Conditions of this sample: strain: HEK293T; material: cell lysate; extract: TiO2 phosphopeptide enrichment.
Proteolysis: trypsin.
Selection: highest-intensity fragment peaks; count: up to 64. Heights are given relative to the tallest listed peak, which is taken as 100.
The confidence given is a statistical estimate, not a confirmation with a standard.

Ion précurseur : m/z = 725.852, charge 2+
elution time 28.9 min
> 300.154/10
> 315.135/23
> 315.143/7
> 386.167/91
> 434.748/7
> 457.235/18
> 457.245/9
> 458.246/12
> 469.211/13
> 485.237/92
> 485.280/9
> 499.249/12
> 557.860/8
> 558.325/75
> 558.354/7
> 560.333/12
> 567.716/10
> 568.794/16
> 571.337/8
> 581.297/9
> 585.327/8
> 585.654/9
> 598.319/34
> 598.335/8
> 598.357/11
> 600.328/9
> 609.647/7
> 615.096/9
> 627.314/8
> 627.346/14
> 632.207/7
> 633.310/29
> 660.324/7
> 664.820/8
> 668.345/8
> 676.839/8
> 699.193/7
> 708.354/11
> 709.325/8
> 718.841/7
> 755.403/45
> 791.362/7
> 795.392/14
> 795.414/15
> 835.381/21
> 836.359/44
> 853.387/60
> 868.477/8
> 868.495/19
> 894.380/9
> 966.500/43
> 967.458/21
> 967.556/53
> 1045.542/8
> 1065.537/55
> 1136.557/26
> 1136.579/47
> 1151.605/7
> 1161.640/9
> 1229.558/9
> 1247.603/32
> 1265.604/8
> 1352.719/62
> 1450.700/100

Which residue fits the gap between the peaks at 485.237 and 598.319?
The step is 113.082; leucine or isoleucine (L/I) has residue mass 113.084 and matches it.

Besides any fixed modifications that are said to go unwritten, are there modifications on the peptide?
Yes, report phosphorylation on S8.

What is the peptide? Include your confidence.
NAEAVLQS[Phospho]PGLSGK (secure)

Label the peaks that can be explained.
y6+ (558.325), y8+ (853.387), y10+ (1065.537), y11+ (1136.579), y11++ (568.794), y12+ (1265.604), y12++ (633.310), b3+ (315.135), b4+ (386.167), b5+ (485.237), b6+ (598.319), y7-H3PO4+ (627.346), y8-H3PO4+ (755.403), y8-H2O+ (835.381), y8-NH3+ (836.359), y9-H3PO4+ (868.495), y9-H3PO4++ (434.748), y10-H3PO4+ (967.556), y12-H2O+ (1247.603), y13-NH3++ (660.324), b6-NH3+ (581.297), b7-H2O+ (708.354), b8-H3PO4+ (795.392), b12-H2O+ (1229.558), a5+ (457.245), parent+ (1450.700), internal EAV (300.154)

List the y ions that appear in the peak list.
y6, y8, y10, y11 and y12.